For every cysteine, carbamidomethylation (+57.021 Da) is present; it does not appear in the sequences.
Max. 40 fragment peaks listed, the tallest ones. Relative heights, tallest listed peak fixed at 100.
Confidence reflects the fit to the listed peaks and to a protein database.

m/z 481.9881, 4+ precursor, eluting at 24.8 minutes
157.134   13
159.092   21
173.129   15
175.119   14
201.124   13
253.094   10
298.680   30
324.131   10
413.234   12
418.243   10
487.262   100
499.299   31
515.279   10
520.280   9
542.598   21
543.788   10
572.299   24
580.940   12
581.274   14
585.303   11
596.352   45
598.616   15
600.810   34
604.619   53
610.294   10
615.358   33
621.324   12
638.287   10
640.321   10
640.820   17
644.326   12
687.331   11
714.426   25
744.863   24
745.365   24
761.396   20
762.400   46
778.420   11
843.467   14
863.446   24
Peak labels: a2 157.134; immonium W 159.092; y1 175.119; internal-DH 253.094; internal-ADH 324.131; y7-H2O 2+ 413.234; y4 487.262; y8 2+ 515.279; y16 3+ 542.598; y9 2+ 543.788; y10 2+ 572.299; y17 3+ 580.940; y17 3+ M+1 581.274; y11 2+ 600.810; y18 3+ 604.619; a7 610.294; y5 615.358; b7 638.287; y12 2+ 644.326; y6 714.426; y15 2+ 744.863; y15 2+ M+1 745.365; y7 843.467
Peptide: LADHGGSSGGGWEVKPSQR 0.99
Modifications: none | Chemical formula: C81H125N27O28 | Precursor error: +2.4 ppm | Residues whose order the peaks leave open: G5-S7, P16-Q18

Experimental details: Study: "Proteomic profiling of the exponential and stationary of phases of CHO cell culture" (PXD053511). Biological source: Cricetulus griseus. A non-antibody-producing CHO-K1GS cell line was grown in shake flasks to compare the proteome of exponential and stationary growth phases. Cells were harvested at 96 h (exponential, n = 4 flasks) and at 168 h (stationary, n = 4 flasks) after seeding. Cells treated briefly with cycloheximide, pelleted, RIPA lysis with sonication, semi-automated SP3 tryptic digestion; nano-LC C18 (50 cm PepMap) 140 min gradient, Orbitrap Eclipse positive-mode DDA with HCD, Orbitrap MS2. Experimental condition: strain: CHO-K1GS (non-antibody producing); material: cell pellet; medium: CD FortiCHO with 4 mM L-glutamine; treatment: cycloheximide before harvest; dose: 100 µg/ml for 5 min; time: 96 h (exponential phase). Protease for the digest: trypsin. How were the spectra acquired? On Orbitrap Eclipse, using HCD.